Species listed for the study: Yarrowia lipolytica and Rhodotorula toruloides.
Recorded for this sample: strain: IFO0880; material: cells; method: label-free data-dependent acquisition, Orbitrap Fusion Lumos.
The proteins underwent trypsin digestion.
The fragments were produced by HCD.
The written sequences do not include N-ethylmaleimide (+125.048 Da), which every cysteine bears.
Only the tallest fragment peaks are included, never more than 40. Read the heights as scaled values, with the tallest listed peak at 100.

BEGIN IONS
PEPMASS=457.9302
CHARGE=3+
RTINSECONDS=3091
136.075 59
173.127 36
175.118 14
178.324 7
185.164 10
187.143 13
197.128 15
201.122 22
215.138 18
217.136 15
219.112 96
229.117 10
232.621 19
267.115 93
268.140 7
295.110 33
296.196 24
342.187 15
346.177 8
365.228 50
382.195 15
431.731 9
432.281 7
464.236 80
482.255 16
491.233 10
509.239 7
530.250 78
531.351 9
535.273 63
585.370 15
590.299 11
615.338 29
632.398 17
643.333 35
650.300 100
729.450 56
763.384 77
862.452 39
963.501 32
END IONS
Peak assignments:
432.281: y4
531.351: y5 +V
632.398: y6 +T
729.450: y7 +P
365.228: y7(2+)
342.187: b3 +RGQ
530.250: b5 +MG
643.333: b6 +I
201.122: y2-NH3
615.338: a6
Possible sequences:
1) RGQMGIPTVLTAK (confidence 0.99)
Modifications: none | Elemental formula: C59H106N18O17S | Error: -1.2 ppm | Share of listed intensity explained: 25% | Backbone bonds with an ion: 6 of 12 | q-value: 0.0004 | Order not shown by the fragments: R1-Q3, M4-G5, L10-K13